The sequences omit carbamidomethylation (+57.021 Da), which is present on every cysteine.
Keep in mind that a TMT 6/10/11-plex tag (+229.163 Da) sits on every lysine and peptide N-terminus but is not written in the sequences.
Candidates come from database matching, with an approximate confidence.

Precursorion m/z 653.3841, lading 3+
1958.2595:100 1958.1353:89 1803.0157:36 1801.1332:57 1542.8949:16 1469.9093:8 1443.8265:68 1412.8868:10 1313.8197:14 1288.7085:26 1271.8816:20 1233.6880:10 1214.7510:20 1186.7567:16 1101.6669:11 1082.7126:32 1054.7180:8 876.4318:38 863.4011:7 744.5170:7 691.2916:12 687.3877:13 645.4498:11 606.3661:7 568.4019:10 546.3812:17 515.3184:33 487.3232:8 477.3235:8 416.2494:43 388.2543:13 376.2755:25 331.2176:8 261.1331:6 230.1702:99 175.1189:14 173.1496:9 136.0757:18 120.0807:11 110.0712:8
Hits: {"WVPIKPGQQGFSR": "90%"}
Formula: C86[13C]8H146N22[15N]2O21
Theoretical neutral mass: 1957.1303 Da
Precursor mass error: +0.1 ppm
Matched intensity: 51%
Source protein: Ena/VASP-like protein (EVL, Q9UI08)
Position in protein: 23-35
Species: Homo sapiens
Measured neutral mass: 1957.130 Da
Peak annotations: 120.0807 (immonium F) | 175.1189 (y1) | 230.1702 (tag ion) | 388.2543 (a1) | 416.2494 (b1) | 487.3232 (a2) | 515.3184 (b2) | 568.4019 (PIK internal) | 876.4318 (y8) | 1054.7180 (a5) | 1082.7126 (b5) | 1233.6880 (y9) | 1443.8265 (y11) | 1542.8949 (y12) | 1958.1353 (prec)

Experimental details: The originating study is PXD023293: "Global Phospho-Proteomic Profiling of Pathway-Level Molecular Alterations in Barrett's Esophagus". The sample originates from Homo sapiens. Sample conditions: material: esophageal biopsy; multiplexed: Barrett's esophagus, paired adjacent normal and non-Barrett's control biopsies. Proteolysis: trypsin. Instrument for these spectra: Q Exactive HF-X. Fragment m/z values are singly charged equivalents where a charge could be assigned, and as recorded otherwise.